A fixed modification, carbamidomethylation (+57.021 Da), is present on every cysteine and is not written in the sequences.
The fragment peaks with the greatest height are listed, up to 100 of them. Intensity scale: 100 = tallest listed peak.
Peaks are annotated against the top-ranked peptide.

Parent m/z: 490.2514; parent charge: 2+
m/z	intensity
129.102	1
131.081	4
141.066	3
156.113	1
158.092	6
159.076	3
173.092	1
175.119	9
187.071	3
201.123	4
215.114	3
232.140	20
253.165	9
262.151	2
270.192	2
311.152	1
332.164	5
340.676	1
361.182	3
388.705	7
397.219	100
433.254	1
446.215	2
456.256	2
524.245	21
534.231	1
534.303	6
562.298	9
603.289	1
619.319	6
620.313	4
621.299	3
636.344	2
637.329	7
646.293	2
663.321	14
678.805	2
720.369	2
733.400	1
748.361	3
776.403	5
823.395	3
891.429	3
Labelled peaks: 158.092: y1-NH3; 159.076: a2; 175.119: y1; 187.071: b2; 215.114: y2-NH3; 232.140: y2; 270.192: internal IR; 332.164: y5-NH3²⁺; 340.676: y5²⁺; 361.182: y3; 388.705: y6-NH3²⁺; 397.219: y6²⁺; 433.254: internal IRY; 446.215: y7-NH3²⁺; 456.256: b4; 524.245: y4; 562.298: internal IRYE; 619.319: b5; 663.321: y5-NH3; 720.369: a6; 748.361: b6; 776.403: y6-NH3; 891.429: y7-NH3
Best candidate: ADIRYEGR - very strong
Matched intensity: 80%; Cleavages seen: 6 of 7; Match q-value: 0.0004; Precursor neutral mass: 978.488 Da; Residues whose order the peaks leave open: A1-D2

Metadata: Protease: trypsin. Measured on Orbitrap Fusion.